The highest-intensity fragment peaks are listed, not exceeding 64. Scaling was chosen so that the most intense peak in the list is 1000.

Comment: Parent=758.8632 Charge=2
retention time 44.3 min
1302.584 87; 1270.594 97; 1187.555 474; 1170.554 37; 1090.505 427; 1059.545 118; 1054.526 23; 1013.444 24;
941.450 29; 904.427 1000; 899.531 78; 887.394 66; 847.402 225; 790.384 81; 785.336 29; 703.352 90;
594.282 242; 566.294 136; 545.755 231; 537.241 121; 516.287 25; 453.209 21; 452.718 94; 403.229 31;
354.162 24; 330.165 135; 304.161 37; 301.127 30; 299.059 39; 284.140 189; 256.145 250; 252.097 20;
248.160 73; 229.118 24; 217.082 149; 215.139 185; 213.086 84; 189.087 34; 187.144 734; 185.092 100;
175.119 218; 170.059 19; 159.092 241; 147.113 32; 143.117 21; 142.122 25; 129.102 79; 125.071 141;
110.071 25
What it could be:
- TIDPWGGSHYVER 99%
Modified residues: none | Molecular formula: C68H97N19O21 | Intensity explained: 83% | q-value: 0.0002 | Precursor neutral mass: 1515.712 Da
Fragment matches:
* 175.119 = y1+
* 304.161 = y2+
* 403.229 = y3+
* 566.294 = y4+
* 703.352 = y5+
* 790.384 = y6+
* 847.402 = y7+
* 904.427 = y8+
* 452.718 = y8++
* 1090.505 = y9+
* 545.755 = y9++
* 1187.555 = y10+
* 594.282 = y10++
* 1302.584 = y11+
* 215.139 = b2+
* 330.165 = b3+
* 887.394 = y8-NH3+
* 537.241 = y9-NH3++
* 187.144 = a2+
* 185.092 = internal DP-CO
* 213.086 = internal DP
* 229.118 = internal ID
* 256.145 = internal PW-CO
* 284.140 = internal PW
* 301.127 = internal HY
* 110.071 = imm. H
* 159.092 = imm. W

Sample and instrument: The sample material stems from Hyphomicrobium sp. MC8b. Experimental condition: strain: MC8b; material: cells; medium: mineral minimal medium; time: exponential phase; genome: PRJEB40967. Proteins were proteolysed with trypsin. The mass spectrometer was Q Exactive HF.